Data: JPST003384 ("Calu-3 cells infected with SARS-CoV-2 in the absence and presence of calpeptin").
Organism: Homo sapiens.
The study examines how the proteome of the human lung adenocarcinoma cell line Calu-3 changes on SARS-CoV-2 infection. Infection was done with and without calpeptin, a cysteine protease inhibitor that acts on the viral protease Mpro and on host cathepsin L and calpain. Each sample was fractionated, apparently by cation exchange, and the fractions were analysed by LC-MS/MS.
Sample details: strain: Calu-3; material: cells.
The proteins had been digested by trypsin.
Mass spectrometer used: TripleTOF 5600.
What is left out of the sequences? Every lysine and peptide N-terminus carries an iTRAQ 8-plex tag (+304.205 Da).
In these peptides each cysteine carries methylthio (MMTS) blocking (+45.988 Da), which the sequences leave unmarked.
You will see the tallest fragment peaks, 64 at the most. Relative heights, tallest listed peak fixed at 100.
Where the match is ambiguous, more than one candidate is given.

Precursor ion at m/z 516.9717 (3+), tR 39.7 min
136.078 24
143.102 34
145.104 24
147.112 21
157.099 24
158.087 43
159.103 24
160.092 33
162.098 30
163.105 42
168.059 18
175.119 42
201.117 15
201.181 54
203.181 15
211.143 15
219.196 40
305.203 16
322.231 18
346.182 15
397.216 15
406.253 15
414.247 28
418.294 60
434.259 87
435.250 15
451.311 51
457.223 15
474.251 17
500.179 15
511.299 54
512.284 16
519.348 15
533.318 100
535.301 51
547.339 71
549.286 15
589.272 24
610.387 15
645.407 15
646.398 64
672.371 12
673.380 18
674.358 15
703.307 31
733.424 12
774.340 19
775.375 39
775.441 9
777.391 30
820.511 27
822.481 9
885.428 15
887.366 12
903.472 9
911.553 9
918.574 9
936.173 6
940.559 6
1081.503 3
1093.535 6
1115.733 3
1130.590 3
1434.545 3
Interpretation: ETPPPLVPPAAR (prob. 99%)
Molecular formula: C64[13C]7H117N18[15N]O19; Share of listed intensity explained: 21%; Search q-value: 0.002; Protein match: Methylosome protein WDR77 (WDR77, Q9BQA1); Residues the ladder does not order: P5-V7
Ion assignments:
159.103 → y3^2
175.119 → y1
397.216 → y4-NH3
406.253 → a1
414.247 → y4
434.259 → b1
511.299 → y5
535.301 → b2
820.511 → y8